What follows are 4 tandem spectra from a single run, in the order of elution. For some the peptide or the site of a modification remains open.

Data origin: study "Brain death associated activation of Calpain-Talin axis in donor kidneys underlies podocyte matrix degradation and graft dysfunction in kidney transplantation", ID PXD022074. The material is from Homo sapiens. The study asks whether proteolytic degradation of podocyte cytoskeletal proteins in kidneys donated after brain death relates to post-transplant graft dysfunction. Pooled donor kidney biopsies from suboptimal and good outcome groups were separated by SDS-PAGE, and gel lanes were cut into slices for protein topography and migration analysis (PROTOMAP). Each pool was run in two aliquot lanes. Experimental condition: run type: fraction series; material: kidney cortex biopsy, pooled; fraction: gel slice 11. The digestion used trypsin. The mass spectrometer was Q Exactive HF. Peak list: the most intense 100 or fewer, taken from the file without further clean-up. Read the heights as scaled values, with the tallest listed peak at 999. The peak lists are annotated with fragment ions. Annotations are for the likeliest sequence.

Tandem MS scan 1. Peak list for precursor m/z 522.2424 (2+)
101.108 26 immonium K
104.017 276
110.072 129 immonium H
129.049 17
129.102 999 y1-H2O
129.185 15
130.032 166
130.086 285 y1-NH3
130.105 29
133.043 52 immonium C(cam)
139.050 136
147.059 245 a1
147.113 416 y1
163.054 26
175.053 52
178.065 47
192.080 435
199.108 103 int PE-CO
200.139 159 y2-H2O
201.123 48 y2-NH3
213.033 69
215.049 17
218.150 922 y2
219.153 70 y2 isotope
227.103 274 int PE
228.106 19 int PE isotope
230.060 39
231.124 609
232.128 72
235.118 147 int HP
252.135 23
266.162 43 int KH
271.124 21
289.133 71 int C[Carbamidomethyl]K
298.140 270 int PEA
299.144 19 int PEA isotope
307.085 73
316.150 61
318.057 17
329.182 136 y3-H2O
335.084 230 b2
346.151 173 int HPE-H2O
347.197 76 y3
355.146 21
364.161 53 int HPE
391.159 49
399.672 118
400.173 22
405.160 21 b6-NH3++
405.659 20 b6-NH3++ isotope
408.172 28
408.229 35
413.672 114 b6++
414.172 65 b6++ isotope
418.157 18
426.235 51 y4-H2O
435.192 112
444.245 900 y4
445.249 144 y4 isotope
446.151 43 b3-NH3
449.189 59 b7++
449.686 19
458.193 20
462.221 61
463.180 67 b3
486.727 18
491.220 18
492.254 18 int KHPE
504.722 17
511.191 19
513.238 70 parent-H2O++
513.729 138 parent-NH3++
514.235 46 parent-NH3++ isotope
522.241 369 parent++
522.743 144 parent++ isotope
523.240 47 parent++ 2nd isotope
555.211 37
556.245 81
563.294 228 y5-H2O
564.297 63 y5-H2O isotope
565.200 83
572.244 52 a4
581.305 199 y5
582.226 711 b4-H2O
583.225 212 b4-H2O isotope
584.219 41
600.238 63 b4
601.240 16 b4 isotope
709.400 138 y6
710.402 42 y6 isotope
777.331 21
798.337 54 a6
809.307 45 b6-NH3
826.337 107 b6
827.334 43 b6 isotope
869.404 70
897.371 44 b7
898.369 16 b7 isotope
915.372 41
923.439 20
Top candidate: C[Propionamide]C[Carbamidomethyl]KHPEAK
Posterior probability: 90%
Formula: C42H70N14O13S2
Calculated monoisotopic mass: 1042.4688 Da
From protein: Albumin (ALB, P02768)
Organism: Homo sapiens
Residues the ladder does not order: C1-C2

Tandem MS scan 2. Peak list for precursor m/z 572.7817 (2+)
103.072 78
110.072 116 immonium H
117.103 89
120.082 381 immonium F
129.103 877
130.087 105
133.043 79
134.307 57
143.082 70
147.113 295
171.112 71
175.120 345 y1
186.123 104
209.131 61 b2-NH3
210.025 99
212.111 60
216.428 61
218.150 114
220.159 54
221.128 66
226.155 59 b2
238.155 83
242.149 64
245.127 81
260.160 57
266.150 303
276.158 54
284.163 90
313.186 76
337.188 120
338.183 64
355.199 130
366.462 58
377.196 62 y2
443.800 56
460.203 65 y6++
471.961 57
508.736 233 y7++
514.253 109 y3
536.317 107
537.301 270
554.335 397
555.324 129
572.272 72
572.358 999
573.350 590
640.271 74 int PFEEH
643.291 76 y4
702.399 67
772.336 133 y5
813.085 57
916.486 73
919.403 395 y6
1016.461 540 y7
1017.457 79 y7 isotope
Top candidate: KPFEEHW[Oxidation]R
Posterior probability: 75%
Competing matches: another sequence or form (prob. 25%)

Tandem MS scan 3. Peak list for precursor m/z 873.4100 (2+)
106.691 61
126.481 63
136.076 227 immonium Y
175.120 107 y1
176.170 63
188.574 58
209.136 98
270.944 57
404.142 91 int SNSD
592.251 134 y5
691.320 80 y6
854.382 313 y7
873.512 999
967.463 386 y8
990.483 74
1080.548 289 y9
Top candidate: YSNSDVIIYVGC[Carbamidomethyl]GE[Methyl]R
Posterior probability: 35%
Competing matches: another sequence or form (prob. 65%)

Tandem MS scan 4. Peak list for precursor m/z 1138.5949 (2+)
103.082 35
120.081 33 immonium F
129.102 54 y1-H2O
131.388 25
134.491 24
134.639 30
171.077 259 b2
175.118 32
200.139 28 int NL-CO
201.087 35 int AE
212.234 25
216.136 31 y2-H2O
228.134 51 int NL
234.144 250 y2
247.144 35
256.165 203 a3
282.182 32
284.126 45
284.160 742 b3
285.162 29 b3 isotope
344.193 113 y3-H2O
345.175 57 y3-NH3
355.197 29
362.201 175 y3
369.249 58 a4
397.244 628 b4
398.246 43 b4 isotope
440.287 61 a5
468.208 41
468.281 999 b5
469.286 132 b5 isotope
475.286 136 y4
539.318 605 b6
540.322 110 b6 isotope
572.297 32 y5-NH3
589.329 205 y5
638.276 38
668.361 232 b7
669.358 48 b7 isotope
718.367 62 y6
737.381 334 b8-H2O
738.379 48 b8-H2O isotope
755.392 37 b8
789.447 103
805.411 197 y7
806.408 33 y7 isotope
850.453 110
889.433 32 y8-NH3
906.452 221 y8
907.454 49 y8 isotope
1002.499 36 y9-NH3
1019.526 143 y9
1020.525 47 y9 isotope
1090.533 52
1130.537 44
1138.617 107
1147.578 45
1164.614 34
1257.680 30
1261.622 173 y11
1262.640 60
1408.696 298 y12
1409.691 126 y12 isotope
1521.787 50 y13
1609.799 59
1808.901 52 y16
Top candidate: [Delta:H(2)C(2)]-SGILAAESIFNQLTSENLQSK
Posterior probability: 90%
Calculated monoisotopic mass: 2275.1696 Da
From protein: Electron transfer flavoprotein-ubiquinone oxidoreductase, mitochondrial (ETFDH, Q16134)
Organism: Homo sapiens
Residues the ladder does not order: S1-G2, N11-Q12, S20-K21